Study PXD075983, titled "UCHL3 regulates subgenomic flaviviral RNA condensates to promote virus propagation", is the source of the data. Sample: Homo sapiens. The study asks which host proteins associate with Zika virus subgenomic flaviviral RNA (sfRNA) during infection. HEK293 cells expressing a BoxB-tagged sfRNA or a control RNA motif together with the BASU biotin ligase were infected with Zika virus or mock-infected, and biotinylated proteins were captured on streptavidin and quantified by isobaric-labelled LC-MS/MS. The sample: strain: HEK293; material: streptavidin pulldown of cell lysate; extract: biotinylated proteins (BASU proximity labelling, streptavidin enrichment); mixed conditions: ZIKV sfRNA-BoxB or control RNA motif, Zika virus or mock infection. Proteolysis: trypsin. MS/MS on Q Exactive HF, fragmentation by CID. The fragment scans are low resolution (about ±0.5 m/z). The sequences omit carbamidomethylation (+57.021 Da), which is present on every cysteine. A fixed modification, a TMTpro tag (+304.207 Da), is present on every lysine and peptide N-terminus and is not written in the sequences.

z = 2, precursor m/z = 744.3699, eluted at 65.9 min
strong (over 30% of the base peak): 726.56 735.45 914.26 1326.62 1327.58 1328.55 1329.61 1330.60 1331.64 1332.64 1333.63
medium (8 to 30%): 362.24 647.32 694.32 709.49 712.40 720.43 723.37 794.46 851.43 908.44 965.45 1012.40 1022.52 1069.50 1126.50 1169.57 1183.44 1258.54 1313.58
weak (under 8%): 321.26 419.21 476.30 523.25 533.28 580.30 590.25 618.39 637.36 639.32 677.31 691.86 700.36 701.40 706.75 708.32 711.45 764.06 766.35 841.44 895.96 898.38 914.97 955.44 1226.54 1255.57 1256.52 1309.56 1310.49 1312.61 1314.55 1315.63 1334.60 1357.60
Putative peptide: GGGGGGFGGGGFGSR
Assignment confidence: confident, 99%
Modified residues: only the fixed ones | Chemical formula: C57[13C]7H95N19[15N]2O20 | Error: +1.0 ppm | Cleavages seen: 14 of 14 | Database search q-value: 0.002 | Species: Homo sapiens
Ion assignments:
362.24 → b1
419.21 → b2
476.30 → b3
523.25 → y5
533.28 → b4
580.30 → y6
590.25 → b5
637.36 → y7
647.32 → b6
677.31 → y8-NH3
694.32 → y8
735.45 → p-H2O++
794.46 → b7
841.44 → y9
851.43 → b8
898.38 → y10
908.44 → b9
955.44 → y11
965.45 → b10
1012.40 → y12
1022.52 → b11
1069.50 → y13
1126.50 → y14
1169.57 → b12
1226.54 → b13
1313.58 → b14
1314.55 → b14 13C